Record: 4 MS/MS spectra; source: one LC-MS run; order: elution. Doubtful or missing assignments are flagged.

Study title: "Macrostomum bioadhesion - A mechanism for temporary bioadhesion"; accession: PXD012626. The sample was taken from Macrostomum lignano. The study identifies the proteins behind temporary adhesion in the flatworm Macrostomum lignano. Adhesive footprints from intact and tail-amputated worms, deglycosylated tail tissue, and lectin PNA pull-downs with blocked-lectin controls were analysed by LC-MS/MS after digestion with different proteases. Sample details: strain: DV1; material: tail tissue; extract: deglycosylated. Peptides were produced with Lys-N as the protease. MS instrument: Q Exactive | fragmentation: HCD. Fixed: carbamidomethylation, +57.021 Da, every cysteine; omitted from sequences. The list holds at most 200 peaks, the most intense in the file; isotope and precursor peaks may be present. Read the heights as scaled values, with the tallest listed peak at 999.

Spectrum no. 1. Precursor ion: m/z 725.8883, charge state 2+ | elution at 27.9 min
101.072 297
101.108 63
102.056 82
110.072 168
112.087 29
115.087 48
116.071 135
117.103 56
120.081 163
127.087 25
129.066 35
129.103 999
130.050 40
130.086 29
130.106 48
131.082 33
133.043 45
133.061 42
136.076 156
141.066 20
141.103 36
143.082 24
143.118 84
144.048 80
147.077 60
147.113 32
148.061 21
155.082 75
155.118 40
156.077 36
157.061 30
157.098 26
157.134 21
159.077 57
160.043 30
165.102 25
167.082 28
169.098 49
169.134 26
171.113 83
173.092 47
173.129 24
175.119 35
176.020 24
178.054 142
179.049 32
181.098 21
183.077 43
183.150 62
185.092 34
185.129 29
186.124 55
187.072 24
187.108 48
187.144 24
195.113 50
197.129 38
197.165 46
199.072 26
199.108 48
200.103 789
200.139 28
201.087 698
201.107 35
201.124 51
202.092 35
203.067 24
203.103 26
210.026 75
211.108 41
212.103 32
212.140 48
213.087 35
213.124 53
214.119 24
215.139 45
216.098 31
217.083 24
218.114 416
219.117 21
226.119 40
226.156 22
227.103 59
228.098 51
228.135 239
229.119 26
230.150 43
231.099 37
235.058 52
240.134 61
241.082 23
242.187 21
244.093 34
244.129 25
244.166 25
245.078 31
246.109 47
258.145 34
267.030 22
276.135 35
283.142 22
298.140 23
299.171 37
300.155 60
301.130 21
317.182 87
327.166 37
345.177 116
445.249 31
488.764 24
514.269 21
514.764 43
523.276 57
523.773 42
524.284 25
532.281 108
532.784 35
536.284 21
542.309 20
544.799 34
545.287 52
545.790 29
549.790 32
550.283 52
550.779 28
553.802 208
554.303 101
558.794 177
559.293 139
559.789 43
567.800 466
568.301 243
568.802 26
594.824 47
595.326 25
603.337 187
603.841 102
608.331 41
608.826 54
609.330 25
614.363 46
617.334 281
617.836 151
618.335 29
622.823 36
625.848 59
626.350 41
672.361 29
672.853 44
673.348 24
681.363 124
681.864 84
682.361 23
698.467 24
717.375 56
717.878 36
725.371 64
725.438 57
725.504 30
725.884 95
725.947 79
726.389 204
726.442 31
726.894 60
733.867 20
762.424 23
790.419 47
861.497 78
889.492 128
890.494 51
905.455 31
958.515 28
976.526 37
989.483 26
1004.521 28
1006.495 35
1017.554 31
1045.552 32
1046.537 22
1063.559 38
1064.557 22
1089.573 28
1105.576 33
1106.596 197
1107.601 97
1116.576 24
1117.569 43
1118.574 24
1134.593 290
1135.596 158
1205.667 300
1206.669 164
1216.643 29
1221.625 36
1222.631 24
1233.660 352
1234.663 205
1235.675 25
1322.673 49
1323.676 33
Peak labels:
| m/z | ion |
|---|---|
| 218.11 | y2 |
| 317.18 | y3 |
| 1106.60 | y10 |
| 553.80 | y10^2+ |
| 1221.63 | y11 |
| 1322.67 | y12 |
| 230.15 | b2 |
| 345.18 | b3 |
| 614.36 | b5 |
| 889.49 | b7 |
| 445.25 | b7^2+ |
| 976.53 | b8 |
| 488.76 | b8^2+ |
| 1063.56 | b9 |
| 532.28 | b9^2+ |
| 1134.59 | b10 |
| 567.80 | b10^2+ |
| 1233.66 | b11 |
| 617.33 | b11^2+ |
| 681.36 | b12^2+ |
| 200.10 | y2-18 |
| 201.09 | y2-17 |
| 299.17 | y3-18 |
| 300.16 | y3-17 |
| 1089.57 | y10-17 |
| 544.80 | y10-18^2+ |
| 545.29 | y10-17^2+ |
| 212.14 | b2-18 |
| 213.12 | b2-17 |
| 327.17 | b3-18 |
| 958.52 | b8-18 |
| 1045.55 | b9-18 |
| 1046.54 | b9-17 |
| 523.28 | b9-18^2+ |
| 1116.58 | b10-18 |
| 1117.57 | b10-17 |
| 558.79 | b10-18^2+ |
| 1216.64 | b11-17 |
| 608.33 | b11-18^2+ |
| 608.83 | b11-17^2+ |
| 672.36 | b12-18^2+ |
| 672.85 | b12-17^2+ |
| 101.11 | a1 |
| 861.50 | a7 |
| 1205.67 | a11 |
| 717.38 | p-17^2+ |
| 725.88 | p^2+ |
| 131.08 | internal SA-28 |
| 141.07 | internal SA-18 |
| 143.12 | internal AV-28 |
| 159.08 | internal SA |
| 171.11 | internal AV |
| 199.07 | internal TD-18 |
| 200.14 | internal VQ-28 |
| 201.12 | internal DL-28 |
| 216.10 | internal QS |
| 217.08 | internal TD |
| 228.10 | internal SSA-18 |
| 228.14 | internal VQ |
| 229.12 | internal DL |
| 240.13 | internal SAV-18 |
| 246.11 | internal SSA |
| 258.15 | internal SAV |
| 276.14 | internal FQ |
| 101.07 | immonium Q |
| 112.09 | immonium R-17 |
| 120.08 | immonium F |
| 201.11 | y2-18 isotope |
| 202.09 | y2-17 isotope |
| 219.12 | y2 isotope |
| 523.77 | b9-18^2+ isotope |
| 532.78 | b9^2+ isotope |
| 545.79 | y10-17^2+ isotope |
| 554.30 | y10^2+ isotope |
| 559.29 | b10-18^2+ isotope |
| 568.30 | b10^2+ isotope |
| 568.80 | b10^2+ 2nd isotope |
| 609.33 | b11-17^2+ isotope |
| 617.84 | b11^2+ isotope |
| 618.34 | b11^2+ 2nd isotope |
| 681.86 | b12^2+ isotope |
| 682.36 | b12^2+ 2nd isotope |
| 717.88 | p-17^2+ isotope |
| 890.49 | b7 isotope |
| 1064.56 | b9 isotope |
| 1107.60 | y10 isotope |
| 1118.57 | b10-17 isotope |
| 1135.60 | b10 isotope |
| 1206.67 | a11 isotope |
| 1222.63 | y11 isotope |
| 1234.66 | b11 isotope |
| 1235.68 | b11 2nd isotope |
| 1323.68 | y12 isotope |
Suggested sequence: KTDLRFQSSAVQA
Posterior probability: 0.99
Other possibilities: none found
Molecular formula: C62H103N19O21
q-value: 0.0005
Specificity: one end was not made by the enzyme
Residues the ladder does not order: L4-R5, F6-Q7

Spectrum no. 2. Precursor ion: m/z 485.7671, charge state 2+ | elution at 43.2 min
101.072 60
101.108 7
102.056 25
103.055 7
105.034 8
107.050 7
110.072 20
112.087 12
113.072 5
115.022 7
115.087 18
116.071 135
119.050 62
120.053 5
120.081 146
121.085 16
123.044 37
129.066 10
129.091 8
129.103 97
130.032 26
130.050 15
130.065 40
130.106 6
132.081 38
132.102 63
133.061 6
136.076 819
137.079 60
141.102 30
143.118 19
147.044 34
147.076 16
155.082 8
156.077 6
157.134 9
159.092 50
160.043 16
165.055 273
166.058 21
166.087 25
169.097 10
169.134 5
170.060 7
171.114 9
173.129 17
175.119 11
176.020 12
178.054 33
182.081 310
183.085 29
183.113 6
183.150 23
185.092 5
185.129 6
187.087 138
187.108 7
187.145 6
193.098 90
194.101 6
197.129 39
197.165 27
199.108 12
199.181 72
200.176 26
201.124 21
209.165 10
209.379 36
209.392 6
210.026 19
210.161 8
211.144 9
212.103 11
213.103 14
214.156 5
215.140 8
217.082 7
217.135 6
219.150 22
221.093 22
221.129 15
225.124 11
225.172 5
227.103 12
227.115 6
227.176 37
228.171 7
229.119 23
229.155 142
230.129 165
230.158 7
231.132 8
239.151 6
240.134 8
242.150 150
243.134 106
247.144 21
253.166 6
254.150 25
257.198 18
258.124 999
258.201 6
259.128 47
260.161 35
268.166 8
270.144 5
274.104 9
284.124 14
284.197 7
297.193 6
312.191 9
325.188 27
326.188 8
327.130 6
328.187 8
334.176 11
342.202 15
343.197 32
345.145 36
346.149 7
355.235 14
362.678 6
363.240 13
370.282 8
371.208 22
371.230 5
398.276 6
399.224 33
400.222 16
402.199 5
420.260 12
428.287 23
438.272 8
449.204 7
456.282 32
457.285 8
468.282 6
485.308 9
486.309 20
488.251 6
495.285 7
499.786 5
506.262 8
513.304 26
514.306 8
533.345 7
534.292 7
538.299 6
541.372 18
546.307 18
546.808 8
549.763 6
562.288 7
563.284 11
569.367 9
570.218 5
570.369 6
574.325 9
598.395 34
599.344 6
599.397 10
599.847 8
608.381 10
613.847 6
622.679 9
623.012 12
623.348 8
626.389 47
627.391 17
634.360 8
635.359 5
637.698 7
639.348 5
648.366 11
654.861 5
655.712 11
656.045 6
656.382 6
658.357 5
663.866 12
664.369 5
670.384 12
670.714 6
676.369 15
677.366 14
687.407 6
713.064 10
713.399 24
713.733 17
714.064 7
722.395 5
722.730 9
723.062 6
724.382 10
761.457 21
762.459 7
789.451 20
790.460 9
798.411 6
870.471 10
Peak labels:
| m/z | ion |
|---|---|
| 182.08 | y1 |
| 345.15 | y2 |
| 228.17 | b2 |
| 343.20 | b3 |
| 456.28 | b4 |
| 569.37 | b5 |
| 626.39 | b6 |
| 789.45 | b7 |
| 210.16 | b2-18 |
| 211.14 | b2-17 |
| 325.19 | b3-18 |
| 438.27 | b4-18 |
| 608.38 | b6-18 |
| 101.11 | a1 |
| 200.18 | a2 |
| 428.29 | a4 |
| 541.37 | a5 |
| 598.40 | a6 |
| 761.46 | a7 |
| 284.20 | internal ILG |
| 328.19 | internal VDI |
| 334.18 | internal LGY |
| 342.20 | internal DIL |
| 399.22 | internal DILG |
| 136.08 | immonium Y |
| 137.08 | immonium Y isotope |
| 183.09 | y1 isotope |
| 326.19 | b3-18 isotope |
| 346.15 | y2 isotope |
| 457.29 | b4 isotope |
| 570.37 | b5 isotope |
| 599.40 | a6 isotope |
| 627.39 | b6 isotope |
| 762.46 | a7 isotope |
| 790.46 | b7 isotope |
Suggested sequence: KVDILGYY
Posterior probability: 0.50
Other possibilities: none found

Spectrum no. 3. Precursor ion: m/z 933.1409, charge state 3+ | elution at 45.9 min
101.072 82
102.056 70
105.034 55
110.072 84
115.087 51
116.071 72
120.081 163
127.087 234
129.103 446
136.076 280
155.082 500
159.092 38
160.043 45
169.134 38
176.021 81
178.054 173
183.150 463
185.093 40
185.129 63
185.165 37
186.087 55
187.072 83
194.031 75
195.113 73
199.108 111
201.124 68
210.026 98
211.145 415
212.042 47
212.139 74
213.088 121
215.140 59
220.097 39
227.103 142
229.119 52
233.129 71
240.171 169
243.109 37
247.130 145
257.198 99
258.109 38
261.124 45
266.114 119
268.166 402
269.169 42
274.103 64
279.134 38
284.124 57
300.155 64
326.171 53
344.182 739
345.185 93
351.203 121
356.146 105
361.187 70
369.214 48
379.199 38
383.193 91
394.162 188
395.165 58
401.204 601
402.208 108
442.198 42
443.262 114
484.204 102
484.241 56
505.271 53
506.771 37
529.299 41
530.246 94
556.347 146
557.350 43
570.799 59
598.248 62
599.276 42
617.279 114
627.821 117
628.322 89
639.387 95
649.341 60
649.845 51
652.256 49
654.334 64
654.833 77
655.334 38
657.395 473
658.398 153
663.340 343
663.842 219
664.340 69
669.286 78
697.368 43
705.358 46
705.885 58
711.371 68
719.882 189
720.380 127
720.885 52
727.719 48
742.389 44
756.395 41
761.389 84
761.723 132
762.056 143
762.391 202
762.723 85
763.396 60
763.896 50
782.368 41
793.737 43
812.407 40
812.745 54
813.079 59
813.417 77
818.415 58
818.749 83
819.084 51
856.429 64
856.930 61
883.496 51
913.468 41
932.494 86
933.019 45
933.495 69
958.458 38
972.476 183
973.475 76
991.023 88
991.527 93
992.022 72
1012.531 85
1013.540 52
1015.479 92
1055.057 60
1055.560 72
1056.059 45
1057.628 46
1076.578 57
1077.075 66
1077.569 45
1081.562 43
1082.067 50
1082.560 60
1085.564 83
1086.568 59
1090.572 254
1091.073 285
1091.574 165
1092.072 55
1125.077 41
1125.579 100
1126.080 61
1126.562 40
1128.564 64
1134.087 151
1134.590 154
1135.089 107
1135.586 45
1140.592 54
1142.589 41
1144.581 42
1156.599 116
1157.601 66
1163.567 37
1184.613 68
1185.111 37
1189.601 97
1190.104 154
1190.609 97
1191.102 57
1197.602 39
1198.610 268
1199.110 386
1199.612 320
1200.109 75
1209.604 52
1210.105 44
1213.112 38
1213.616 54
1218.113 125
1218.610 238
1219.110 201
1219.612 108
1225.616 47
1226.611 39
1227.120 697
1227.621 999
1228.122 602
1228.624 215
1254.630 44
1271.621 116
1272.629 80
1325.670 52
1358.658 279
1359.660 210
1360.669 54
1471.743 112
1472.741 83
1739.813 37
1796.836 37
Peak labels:
| m/z | ion |
|---|---|
| 247.13 | y2 |
| 344.18 | y3 |
| 401.20 | y4 |
| 530.25 | y5 |
| 617.28 | y6 |
| 972.48 | y9 |
| 1085.56 | y10 |
| 1156.60 | y11 |
| 1271.62 | y12 |
| 1358.66 | y13 |
| 1471.74 | y14 |
| 257.20 | b2 |
| 129.10 | b2^2+ |
| 443.26 | b4 |
| 556.35 | b5 |
| 657.40 | b6 |
| 883.50 | b8 |
| 1012.53 | b9 |
| 506.77 | b9^2+ |
| 1140.59 | b10 |
| 570.80 | b10^2+ |
| 1254.63 | b11 |
| 627.82 | b11^2+ |
| 1325.67 | b12 |
| 663.34 | b12^2+ |
| 719.88 | b13^2+ |
| 856.43 | b16^2+ |
| 991.02 | b18^2+ |
| 1055.06 | b19^2+ |
| 1090.57 | b20^2+ |
| 1134.09 | b21^2+ |
| 1198.61 | b22^2+ |
| 1227.12 | b23^2+ |
| 229.12 | y2-18 |
| 326.17 | y3-18 |
| 383.19 | y4-18 |
| 240.17 | b2-17 |
| 639.39 | b6-18 |
| 369.21 | b7-17^2+ |
| 654.33 | b12-18^2+ |
| 654.83 | b12-17^2+ |
| 711.37 | b13-17^2+ |
| 1081.56 | b20-18^2+ |
| 1125.08 | b21-18^2+ |
| 1125.58 | b21-17^2+ |
| 1189.60 | b22-18^2+ |
| 1218.11 | b23-18^2+ |
| 1218.61 | b23-17^2+ |
| 127.09 | internal GP-28 |
| 155.08 | internal GP |
| 183.15 | internal PL-28 |
| 185.13 | internal AL |
| 186.09 | internal NA |
| 187.07 | internal AD |
| 199.11 | internal TP |
| 201.12 | internal LS |
| 211.15 | internal PL |
| 215.14 | internal LT |
| 227.10 | internal PE |
| 243.11 | internal QN |
| 258.11 | internal EQ |
| 266.11 | internal EGP-18 |
| 268.17 | internal GPL |
| 274.10 | internal SDA |
| 284.12 | internal EGP |
| 300.16 | internal ADL |
| 356.15 | internal PEE |
| 484.20 | internal PEEQ |
| 598.25 | internal PEEQN |
| 669.29 | internal PEEQNA |
| 101.07 | immonium Q |
| 102.06 | immonium E |
| 269.17 | internal GPL isotope |
| 345.19 | y3 isotope |
| 402.21 | y4 isotope |
| 557.35 | b5 isotope |
| 628.32 | b11^2+ isotope |
| 655.33 | b12-17^2+ isotope |
| 658.40 | b6 isotope |
| 663.84 | b12^2+ isotope |
| 664.34 | b12^2+ 2nd isotope |
| 720.38 | b13^2+ isotope |
| 720.89 | b13^2+ 2nd isotope |
| 856.93 | b16^2+ isotope |
| 973.48 | y9 isotope |
| 991.53 | b18^2+ isotope |
| 992.02 | b18^2+ 2nd isotope |
| 1013.54 | b9 isotope |
| 1055.56 | b19^2+ isotope |
| 1056.06 | b19^2+ 2nd isotope |
| 1082.07 | b20-18^2+ isotope |
| 1082.56 | b20-18^2+ 2nd isotope |
| 1086.57 | y10 isotope |
| 1091.07 | b20^2+ isotope |
| 1091.57 | b20^2+ 2nd isotope |
| 1092.07 | b20^2+ 3rd isotope |
| 1126.08 | b21-17^2+ isotope |
| 1134.59 | b21^2+ isotope |
| 1135.09 | b21^2+ 2nd isotope |
| 1135.59 | b21^2+ 3rd isotope |
| 1157.60 | y11 isotope |
| 1190.10 | b22-18^2+ isotope |
| 1190.61 | b22-18^2+ 2nd isotope |
| 1191.10 | b22-18^2+ 3rd isotope |
| 1199.11 | b22^2+ isotope |
| 1199.61 | b22^2+ 2nd isotope |
| 1200.11 | b22^2+ 3rd isotope |
| 1219.11 | b23-17^2+ isotope |
| 1219.61 | b23-17^2+ 2nd isotope |
| 1227.62 | b23^2+ isotope |
| 1228.12 | b23^2+ 2nd isotope |
| 1228.62 | b23^2+ 3rd isotope |
| 1272.63 | y12 isotope |
| 1359.66 | y13 isotope |
| 1360.67 | y13 2nd isotope |
| 1472.74 | y14 isotope |
Suggested sequence: KKADLTPEEQNALSDALRQASEGPLD picked at isotope +1
Posterior probability: 0.99
Other possibilities: none found
Molecular formula: C117H194N34O45
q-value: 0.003
Residues the ladder does not order: A3-D4, P7-E8, L25-D26

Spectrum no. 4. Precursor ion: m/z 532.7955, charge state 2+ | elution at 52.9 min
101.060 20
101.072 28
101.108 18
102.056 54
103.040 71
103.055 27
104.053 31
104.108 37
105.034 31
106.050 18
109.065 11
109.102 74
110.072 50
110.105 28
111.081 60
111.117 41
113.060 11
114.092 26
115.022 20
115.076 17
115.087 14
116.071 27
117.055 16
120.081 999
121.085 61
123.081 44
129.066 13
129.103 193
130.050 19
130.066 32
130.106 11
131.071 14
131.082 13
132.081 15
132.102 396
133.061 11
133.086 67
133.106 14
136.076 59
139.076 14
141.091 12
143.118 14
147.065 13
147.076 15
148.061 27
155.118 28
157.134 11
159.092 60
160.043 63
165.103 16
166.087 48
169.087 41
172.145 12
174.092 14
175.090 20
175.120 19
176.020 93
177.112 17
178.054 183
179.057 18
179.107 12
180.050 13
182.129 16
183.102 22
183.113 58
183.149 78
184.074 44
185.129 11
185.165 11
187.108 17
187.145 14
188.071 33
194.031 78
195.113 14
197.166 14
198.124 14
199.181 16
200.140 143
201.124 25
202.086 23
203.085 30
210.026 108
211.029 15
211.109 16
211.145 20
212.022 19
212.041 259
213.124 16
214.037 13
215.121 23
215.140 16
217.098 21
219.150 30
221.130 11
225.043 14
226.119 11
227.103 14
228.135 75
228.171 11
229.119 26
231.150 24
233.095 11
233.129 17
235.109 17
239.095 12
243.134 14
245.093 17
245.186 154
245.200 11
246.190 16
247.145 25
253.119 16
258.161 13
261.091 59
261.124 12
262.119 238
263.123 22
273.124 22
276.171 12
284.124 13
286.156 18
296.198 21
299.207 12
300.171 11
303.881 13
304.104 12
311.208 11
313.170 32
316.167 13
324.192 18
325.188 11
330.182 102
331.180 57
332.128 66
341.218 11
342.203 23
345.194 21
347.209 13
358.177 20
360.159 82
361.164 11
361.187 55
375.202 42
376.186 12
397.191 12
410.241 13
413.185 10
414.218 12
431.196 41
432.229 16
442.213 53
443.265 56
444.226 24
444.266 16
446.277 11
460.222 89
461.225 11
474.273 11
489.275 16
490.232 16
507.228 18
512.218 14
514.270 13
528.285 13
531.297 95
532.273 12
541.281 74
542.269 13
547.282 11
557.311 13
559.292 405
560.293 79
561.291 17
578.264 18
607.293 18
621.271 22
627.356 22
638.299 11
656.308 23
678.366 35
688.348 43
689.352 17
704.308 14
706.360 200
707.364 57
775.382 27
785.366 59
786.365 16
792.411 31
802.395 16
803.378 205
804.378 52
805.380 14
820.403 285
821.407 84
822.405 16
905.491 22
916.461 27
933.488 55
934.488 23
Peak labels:
| m/z | ion |
|---|---|
| 132.10 | y1 |
| 245.19 | y2 |
| 200.14 | b2 |
| 331.18 | b3 |
| 460.22 | b4 |
| 559.29 | b5 |
| 706.36 | b6 |
| 820.40 | b7 |
| 933.49 | b8 |
| 114.09 | y1-18 |
| 341.22 | y3-18 |
| 342.20 | y3-17 |
| 489.28 | y4-17 |
| 182.13 | b2-18 |
| 183.11 | b2-17 |
| 313.17 | b3-18 |
| 442.21 | b4-18 |
| 541.28 | b5-18 |
| 542.27 | b5-17 |
| 688.35 | b6-18 |
| 802.40 | b7-18 |
| 803.38 | b7-17 |
| 916.46 | b8-17 |
| 101.11 | a1 |
| 172.15 | a2 |
| 432.23 | a4 |
| 531.30 | a5 |
| 678.37 | a6 |
| 792.41 | a7 |
| 905.49 | a8 |
| 175.09 | internal AM-28 |
| 201.12 | internal EV-28 |
| 203.09 | internal AM |
| 211.11 | internal EV-18 |
| 219.15 | internal VF-28 |
| 228.14 | internal NL |
| 229.12 | internal EV |
| 233.10 | internal ME-28 |
| 247.15 | internal VF |
| 261.09 | internal ME |
| 262.12 | internal FN |
| 332.13 | internal AME |
| 358.18 | internal EVF-18 |
| 360.16 | internal MEV |
| 361.19 | internal VFN |
| 375.20 | internal FNL |
| 376.19 | internal EVF |
| 431.20 | internal AMEV |
| 474.27 | internal VFNL |
| 490.23 | internal EVFN |
| 507.23 | internal MEVF |
| 102.06 | immonium E |
| 104.05 | immonium M |
| 120.08 | immonium F |
| 121.09 | immonium F isotope |
| 133.11 | y1 isotope |
| 246.19 | y2 isotope |
| 263.12 | internal FN isotope |
| 361.16 | internal MEV isotope |
| 461.23 | b4 isotope |
| 560.29 | b5 isotope |
| 561.29 | b5 2nd isotope |
| 689.35 | b6-18 isotope |
| 707.36 | b6 isotope |
| 804.38 | b7-17 isotope |
| 805.38 | b7-17 2nd isotope |
| 821.41 | b7 isotope |
| 822.41 | b7 2nd isotope |
| 934.49 | b8 isotope |
Suggested sequence: KAMEVFNLL
Posterior probability: 0.99
Other possibilities: none found
Molecular formula: C49H81N11O13S
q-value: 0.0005
Specificity: one end was not made by the enzyme
Residues the ladder does not order: K1-A2